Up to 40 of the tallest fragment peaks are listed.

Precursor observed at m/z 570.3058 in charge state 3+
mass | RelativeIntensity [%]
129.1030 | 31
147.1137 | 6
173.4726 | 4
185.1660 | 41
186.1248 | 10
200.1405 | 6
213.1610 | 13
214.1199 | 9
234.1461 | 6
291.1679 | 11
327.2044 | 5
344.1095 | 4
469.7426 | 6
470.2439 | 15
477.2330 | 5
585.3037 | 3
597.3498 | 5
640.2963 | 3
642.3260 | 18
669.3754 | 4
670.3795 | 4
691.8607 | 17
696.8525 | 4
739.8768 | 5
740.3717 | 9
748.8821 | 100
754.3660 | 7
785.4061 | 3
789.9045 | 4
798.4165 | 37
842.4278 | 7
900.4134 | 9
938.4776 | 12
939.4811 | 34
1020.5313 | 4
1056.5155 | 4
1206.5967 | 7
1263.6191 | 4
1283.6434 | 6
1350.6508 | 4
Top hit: IVNVNIRPYYGEGSK (confidence 99%)
Modifications: none; Mass error: +0.7 ppm; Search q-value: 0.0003; Protein match: Threonine synthase (thrC, Q1PUL7); Residues: 208-222; Protein's organism: Kuenenia stuttgartiensis; Precursor neutral mass: 1707.896 Da
Assignments:
129.1030	y1-H2O
147.1137	y1
185.1660	a2
186.1248	int VN-CO
213.1610	b2
214.1199	int VN
234.1461	y2
291.1679	y3
327.2044	b3
477.2330	y5
585.3037	y10++
640.2963	y6
642.3260	y11++
691.8607	y12++
739.8768	y13-H2O++
740.3717	y13-NH3++
748.8821	y13++
789.9045	y14-NH3++
798.4165	y14++
900.4134	y8
1056.5155	y9
1283.6434	y11

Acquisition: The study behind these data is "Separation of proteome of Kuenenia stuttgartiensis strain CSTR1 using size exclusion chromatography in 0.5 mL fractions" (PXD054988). The sample was prepared from Candidatus Kuenenia stuttgartensis. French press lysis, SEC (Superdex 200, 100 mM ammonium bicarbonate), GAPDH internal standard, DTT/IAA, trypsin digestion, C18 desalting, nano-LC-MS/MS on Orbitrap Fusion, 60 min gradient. The sample: run type: fraction series; strain: CSTR1; material: cell extract; extract: size exclusion fraction F17 (0.5 mL); fraction: F17. Protein digestion was performed with trypsin. Fragmentation by HCD; spectra measured on Orbitrap Fusion.